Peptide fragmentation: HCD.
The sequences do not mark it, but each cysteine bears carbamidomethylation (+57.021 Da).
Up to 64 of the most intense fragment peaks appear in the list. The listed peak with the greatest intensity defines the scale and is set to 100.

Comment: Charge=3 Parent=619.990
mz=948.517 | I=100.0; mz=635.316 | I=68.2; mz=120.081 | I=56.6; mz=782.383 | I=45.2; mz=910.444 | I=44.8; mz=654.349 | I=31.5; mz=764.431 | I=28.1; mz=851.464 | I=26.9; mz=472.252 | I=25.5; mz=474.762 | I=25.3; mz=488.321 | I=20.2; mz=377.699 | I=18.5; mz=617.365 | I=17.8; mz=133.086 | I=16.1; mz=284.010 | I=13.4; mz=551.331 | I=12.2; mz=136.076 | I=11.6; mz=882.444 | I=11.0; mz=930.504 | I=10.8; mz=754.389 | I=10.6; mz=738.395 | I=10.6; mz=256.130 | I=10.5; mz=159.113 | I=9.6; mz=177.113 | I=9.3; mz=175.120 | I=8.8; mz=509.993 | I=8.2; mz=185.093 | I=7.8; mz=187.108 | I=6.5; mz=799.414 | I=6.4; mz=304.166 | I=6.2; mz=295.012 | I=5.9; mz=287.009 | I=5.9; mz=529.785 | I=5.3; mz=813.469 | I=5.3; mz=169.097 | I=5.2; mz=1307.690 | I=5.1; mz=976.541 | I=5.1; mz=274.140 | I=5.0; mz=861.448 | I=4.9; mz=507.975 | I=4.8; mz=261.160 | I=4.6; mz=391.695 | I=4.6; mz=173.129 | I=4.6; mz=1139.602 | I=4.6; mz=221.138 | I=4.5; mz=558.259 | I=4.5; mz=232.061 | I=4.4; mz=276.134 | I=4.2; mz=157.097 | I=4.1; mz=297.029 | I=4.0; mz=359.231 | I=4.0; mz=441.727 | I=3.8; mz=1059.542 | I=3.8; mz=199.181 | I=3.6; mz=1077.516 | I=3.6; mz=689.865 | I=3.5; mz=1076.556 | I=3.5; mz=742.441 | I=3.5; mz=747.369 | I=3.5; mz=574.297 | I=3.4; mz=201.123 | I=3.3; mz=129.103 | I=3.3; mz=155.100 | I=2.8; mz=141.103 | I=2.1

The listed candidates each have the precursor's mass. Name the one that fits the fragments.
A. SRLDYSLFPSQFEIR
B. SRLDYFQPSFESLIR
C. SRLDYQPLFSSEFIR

Option B: SRLDYFQPSFESLIR.

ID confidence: secure
Assignments: F immonium = 120.081, Y immonium = 136.076, int(PS-CO) = 157.097, int(SL-CO) = 173.129, y1+ = 175.120, int(PS) = 185.093, int(SL) = 201.123, int(FQ) = 276.134, b6++ = 391.695, b4+ = 472.252, y8++ = 474.762, y4+ = 488.321, y9-H2O++ = 529.785, y5+ = 617.365, b5+ = 635.316, a6+ = 754.389, y6+ = 764.431, b6+ = 782.383, y7+ = 851.464, a7+ = 882.444, b7+ = 910.444, y8-H2O+ = 930.504, y8+ = 948.517, y9-NH3+ = 1059.542